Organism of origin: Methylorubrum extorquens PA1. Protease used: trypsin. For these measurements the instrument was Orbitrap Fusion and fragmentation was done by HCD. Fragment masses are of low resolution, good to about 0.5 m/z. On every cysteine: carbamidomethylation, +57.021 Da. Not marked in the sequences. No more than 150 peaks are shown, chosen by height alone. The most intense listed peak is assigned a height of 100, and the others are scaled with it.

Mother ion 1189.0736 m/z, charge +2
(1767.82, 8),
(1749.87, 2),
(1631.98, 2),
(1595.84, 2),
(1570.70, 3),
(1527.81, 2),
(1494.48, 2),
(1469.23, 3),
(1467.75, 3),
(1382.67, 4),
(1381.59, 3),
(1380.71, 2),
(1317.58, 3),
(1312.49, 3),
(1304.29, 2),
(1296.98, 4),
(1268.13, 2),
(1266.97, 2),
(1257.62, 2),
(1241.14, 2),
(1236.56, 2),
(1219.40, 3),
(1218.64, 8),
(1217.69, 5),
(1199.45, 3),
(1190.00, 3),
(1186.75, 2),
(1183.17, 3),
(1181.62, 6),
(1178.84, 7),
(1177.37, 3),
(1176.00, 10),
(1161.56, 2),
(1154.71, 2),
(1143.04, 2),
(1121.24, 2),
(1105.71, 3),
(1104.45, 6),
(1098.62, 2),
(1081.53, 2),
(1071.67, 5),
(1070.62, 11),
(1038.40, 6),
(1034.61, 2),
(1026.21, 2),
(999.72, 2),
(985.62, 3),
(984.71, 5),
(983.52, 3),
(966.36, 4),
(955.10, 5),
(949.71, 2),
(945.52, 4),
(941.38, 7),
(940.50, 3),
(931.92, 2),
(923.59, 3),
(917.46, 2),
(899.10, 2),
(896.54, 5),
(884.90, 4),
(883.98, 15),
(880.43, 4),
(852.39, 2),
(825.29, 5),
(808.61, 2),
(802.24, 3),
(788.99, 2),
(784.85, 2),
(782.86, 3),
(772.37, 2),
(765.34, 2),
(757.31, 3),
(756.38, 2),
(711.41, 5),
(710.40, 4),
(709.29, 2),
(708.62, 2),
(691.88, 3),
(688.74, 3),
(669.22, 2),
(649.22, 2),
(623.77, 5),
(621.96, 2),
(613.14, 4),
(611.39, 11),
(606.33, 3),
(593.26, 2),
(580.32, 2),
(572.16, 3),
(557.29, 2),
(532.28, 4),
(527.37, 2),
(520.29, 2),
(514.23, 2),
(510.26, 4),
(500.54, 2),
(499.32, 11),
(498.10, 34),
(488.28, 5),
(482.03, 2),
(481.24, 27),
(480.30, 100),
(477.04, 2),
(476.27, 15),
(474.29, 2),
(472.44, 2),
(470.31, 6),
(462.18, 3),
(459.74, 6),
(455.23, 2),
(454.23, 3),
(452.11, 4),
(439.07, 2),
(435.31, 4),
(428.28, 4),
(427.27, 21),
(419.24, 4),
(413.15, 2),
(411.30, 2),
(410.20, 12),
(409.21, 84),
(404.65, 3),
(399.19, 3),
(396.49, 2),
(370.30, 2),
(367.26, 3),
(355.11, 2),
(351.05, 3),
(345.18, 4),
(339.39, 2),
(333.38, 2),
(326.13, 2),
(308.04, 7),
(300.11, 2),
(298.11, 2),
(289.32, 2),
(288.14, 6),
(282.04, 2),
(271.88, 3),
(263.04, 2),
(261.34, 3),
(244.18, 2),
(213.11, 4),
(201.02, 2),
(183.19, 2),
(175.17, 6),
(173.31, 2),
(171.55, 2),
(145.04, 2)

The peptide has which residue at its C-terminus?
Residue: arginine (R).

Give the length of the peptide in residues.
22 residues long.

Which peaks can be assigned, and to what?
175.17 y1+
213.11 b2+
326.13 b3+
399.19 a4+
409.21 b4-H2O+
419.24 y3+
427.27 b4+
428.28 b4+ 13C
470.31 a5+
476.27 y4+
480.30 b5-H2O+
498.10 b5+
606.33 y5-NH3+
611.39 b6+
710.40 y6+
883.98 y16++
896.54 y8+
940.50 y17++
983.52 y9+
1070.62 y10+
1071.67 y10+ 13C
1217.69 y11+
1380.71 y12+
1467.75 y13+

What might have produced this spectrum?
(pyro)-QTITALPTTSYFSSADSFGMIR
Posterior probability: 99%

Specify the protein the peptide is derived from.
Succinyl-CoA--3-ketoacid-CoA transferase (BK022_24680, A0A1S1P0B2), residues 72 to 93; number of other genes with the same peptide: 1.

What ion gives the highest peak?
Ion: b5-H2O+. m/z: 480.30. Corresponds to the first 5 residues (QTITA), charge 1+ after loss of water.

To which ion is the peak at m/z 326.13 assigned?
At m/z 326.13: b3+, corresponding to the first 3 residues (QTI), charge 1+.